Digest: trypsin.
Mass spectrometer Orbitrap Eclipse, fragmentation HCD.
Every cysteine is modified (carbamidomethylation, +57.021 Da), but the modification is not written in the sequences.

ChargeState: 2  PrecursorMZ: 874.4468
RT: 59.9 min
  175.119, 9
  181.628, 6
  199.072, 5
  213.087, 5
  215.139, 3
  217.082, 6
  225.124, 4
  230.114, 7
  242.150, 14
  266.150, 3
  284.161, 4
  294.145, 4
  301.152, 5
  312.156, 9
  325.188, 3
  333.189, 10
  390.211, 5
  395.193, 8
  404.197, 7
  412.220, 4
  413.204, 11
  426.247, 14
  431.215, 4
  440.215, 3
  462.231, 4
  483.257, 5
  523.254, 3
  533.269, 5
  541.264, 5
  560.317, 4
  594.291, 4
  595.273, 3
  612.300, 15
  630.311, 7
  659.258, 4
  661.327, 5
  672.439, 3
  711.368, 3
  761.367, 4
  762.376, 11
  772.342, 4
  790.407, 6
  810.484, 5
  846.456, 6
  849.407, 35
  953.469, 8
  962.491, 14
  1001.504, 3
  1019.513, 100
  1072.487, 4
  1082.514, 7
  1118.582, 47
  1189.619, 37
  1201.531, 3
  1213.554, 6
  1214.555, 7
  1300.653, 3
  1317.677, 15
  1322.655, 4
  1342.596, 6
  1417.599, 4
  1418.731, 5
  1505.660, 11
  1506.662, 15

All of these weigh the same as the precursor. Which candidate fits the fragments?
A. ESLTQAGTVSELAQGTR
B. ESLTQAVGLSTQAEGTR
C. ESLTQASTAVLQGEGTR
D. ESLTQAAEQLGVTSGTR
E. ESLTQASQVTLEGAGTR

Which one? B, ESLTQAVGLSTQAEGTR. Matched b and y fragment ions: 9 for A, 16 for B, 10 for C, 9 for D and 9 for E.

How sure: firm, 99%
Labelled peaks:
m/z 1019.51: y(10)
m/z 1118.58: y(11)
m/z 1189.62: y(12)
m/z 849.41: y(8)
m/z 612.30: b(6)-H2O
m/z 1317.68: y(13)
m/z 962.49: y(9)
m/z 413.20: b(4)-H2O
m/z 762.38: y(7)
m/z 333.19: y(3)
m/z 312.16: b(3)-H2O
m/z 175.12: y(1)
m/z 230.11: int TQ
m/z 630.31: b(6)
m/z 217.08: b(2)
m/z 1418.73: y(14)
m/z 301.15: int TQA
m/z 199.07: b(2)-H2O
m/z 533.27: y(5)
m/z 661.33: y(6)
m/z 541.26: b(5)-H2O
m/z 431.22: b(4)
m/z 462.23: y(4)
m/z 711.37: b(7)-H2O
m/z 1001.50: y(10)-H2O
m/z 1300.65: y(13)-NH3
m/z 215.14: int LT